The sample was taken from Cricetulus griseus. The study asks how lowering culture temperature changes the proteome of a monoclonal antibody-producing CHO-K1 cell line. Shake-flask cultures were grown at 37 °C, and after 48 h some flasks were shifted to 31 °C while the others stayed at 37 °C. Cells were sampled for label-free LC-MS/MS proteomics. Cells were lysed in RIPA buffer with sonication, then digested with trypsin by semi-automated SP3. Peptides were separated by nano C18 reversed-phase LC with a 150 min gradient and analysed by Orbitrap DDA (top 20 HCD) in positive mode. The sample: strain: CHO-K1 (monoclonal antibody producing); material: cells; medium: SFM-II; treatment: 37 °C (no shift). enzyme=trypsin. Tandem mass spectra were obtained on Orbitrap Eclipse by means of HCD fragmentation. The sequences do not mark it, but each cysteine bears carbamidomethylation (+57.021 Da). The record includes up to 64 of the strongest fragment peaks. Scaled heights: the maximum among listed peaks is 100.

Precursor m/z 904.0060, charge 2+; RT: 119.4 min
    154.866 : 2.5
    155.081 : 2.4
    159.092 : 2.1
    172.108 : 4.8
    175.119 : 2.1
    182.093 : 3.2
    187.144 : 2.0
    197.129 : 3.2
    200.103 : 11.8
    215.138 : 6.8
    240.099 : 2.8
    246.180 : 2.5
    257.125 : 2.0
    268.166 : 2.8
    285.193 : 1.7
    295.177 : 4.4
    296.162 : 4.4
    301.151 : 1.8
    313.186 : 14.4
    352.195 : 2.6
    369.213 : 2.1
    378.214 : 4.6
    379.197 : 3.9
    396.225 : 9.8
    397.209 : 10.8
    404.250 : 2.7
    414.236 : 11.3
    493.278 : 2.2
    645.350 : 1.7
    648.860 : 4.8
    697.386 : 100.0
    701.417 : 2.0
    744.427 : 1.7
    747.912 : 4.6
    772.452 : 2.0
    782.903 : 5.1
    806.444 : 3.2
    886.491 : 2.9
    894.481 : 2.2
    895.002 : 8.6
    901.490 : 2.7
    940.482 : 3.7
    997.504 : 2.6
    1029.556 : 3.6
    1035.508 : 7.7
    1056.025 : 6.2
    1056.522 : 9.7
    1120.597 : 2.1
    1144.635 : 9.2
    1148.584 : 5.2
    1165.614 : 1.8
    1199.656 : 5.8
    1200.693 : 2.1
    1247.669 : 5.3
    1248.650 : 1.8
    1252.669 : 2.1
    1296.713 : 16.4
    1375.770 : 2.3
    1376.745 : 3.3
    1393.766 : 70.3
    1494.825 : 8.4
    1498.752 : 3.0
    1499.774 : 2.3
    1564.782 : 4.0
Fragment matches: 155.081 [internal PG], 172.108 [a2+], 182.093 [b2-H2O+], 187.144 [internal LT-CO], 197.129 [internal LT-H2O], 200.103 [b2+], 215.138 [internal LT], 246.180 [y2+], 268.166 [internal PGL], 285.193 [a3+], 295.177 [b3-H2O+], 296.162 [b3-NH3+], 313.186 [b3+], 396.225 [b4-H2O+], 397.209 [b4-NH3+], 414.236 [b4+], 493.278 [b5-H2O+], 648.860 [y12++], 697.386 [y13++], 701.417 [y6+], 747.912 [y14++], 772.452 [y7+], 895.002 [prec-H2O++], 901.490 [y8+], 1029.556 [y9+], 1199.656 [y11+], 1296.713 [y12+], 1376.745 [y13-NH3+], 1393.766 [y13+], 1494.825 [y14+]
Peptide: QALTPPGLQEAINDLVK, strong
Elemental formula: C80H135N21O26 | Calculated mass: 1805.9887 Da | Precursor mass error: +4.8 ppm | Matched intensity: 74% | Protein's organism: Cricetulus griseus | Observed mass: 1805.997 Da